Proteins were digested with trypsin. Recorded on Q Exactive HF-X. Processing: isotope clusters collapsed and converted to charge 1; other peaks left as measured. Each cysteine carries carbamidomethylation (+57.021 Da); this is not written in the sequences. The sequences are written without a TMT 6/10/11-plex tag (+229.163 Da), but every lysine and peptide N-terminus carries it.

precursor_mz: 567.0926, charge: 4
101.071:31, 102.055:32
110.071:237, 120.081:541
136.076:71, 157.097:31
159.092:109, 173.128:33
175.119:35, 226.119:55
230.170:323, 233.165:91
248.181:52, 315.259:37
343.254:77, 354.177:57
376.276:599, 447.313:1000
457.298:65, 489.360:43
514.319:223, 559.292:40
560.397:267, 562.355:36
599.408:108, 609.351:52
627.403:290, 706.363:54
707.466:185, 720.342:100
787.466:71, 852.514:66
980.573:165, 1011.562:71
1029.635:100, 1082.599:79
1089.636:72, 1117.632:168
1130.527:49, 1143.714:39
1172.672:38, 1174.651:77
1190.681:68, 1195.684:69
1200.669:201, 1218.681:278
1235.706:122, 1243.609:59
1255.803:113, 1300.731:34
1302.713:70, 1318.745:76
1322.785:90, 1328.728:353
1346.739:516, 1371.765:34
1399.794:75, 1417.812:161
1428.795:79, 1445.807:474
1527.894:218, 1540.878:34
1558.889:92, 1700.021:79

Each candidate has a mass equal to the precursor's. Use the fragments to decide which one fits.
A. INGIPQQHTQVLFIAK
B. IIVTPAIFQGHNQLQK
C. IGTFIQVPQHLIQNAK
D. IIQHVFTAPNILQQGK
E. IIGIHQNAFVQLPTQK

INGIPQQHTQVLFIAK, choice A. Ion matches (b and y): 15 for A, 3 for B, 3 for C, 4 for D and 3 for E.

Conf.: confident, 99%
Fragment matches:
101.071: imm Q
110.071: imm H
120.081: imm F
226.119: internal-PQ
230.170: intact tag
315.259: a1
343.254: b1
354.177: internal-PQQ
376.276: y1
447.313: y2
457.298: b2
514.319: b3
560.397: y3
599.408: a4
627.403: b4
707.466: y4
720.342: internal-PQQHTQ
852.514: b6
980.573: b7
1089.636: a8
1117.632: b8
1190.681: a9
1200.669: b9-H2O
1218.681: b9
1318.745: a10
1328.728: b10-H2O
1346.739: b10
1417.812: a11
1445.807: b11
1540.878: b12-H2O
1558.889: b12